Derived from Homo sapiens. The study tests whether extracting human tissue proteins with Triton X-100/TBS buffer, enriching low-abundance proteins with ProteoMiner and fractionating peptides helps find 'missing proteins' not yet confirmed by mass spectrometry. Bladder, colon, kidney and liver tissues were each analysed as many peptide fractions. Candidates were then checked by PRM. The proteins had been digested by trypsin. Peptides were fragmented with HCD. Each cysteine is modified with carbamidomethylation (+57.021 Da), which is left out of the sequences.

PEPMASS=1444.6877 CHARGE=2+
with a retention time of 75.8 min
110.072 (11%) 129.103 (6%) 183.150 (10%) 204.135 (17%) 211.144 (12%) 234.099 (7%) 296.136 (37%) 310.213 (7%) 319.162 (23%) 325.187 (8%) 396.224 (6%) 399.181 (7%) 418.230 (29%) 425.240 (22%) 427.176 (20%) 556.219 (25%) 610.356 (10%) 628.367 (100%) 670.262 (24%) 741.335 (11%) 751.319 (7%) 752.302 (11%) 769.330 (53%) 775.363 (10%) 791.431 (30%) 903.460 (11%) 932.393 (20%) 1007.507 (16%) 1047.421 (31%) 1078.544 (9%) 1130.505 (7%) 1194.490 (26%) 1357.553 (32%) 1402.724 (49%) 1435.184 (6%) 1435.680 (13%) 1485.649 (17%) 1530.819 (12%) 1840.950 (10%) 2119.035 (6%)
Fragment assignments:
  204.135 y2
  319.162 y3
  418.230 y4
  628.367 y6
  791.431 y7
  1007.507 y9
  1078.544 y10
  1402.724 y13
  1530.819 y14
  1840.950 y16
  2119.035 y18
  296.136 b3
  427.176 b4
  556.219 b5
  670.262 b6
  769.330 b7
  932.393 b8
  1047.421 b9
  1194.490 b10
  1357.553 b11
  1485.649 b12
  1130.505 b19^2
  129.103 y1-18
  610.356 y6-18
  751.319 b7-18
  752.302 b7-17
  399.181 a4
  741.335 a7
  1435.184 p-18^2
  1435.680 p-17^2
  183.150 int. PI-28
  211.144 int. PI
  310.213 int. PIV
  325.187 int. PNL
  396.224 int. PNLA
  425.240 int. PIVD
  110.072 immonium H
Shortlist:
* GTHMENVYDFYKPNLASEYPIVDGK selected as M+1: 0.90
Modifications: none; Formula: C131H191N31O41S; Calculated mass: 2886.3534 Da; Organism: Homo sapiens